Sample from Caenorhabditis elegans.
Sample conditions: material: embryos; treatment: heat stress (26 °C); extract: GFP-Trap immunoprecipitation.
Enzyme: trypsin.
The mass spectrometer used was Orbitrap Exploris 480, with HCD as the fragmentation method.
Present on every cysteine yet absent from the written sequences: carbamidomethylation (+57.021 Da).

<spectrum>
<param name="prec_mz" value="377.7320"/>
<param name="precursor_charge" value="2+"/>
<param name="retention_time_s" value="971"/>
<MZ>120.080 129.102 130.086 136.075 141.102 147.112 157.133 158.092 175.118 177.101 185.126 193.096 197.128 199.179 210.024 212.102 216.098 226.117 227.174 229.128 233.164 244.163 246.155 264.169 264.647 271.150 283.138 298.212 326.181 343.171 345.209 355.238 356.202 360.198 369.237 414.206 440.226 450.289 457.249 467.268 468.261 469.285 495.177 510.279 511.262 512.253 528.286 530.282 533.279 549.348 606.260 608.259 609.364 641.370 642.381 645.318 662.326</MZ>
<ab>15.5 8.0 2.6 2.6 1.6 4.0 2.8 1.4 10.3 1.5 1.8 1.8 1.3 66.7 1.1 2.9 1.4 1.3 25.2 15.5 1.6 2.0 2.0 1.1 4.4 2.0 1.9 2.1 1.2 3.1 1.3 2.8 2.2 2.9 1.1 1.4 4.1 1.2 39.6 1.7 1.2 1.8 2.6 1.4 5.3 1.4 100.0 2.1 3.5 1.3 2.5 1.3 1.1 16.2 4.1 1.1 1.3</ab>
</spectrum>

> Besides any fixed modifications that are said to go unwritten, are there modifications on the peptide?
No, none.

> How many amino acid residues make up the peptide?
A total of 7 residues.

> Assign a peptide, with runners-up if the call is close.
{"LIAPNAR": "99%"}

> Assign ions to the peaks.
y5: 528.286
a2: 199.179
y4: 457.249
b2: 227.174
y6: 641.370
y4++: 229.128
y1: 175.118
y5-NH3: 511.262
y5++: 264.647
y4-NH3: 440.226
y3-NH3: 343.171
y3: 360.198
PN internal: 212.102
IA-CO internal: 157.133
b3: 298.212
y2: 246.155
APN internal: 283.138
IA internal: 185.126
y1-NH3: 158.092

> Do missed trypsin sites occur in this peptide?
No missed sites.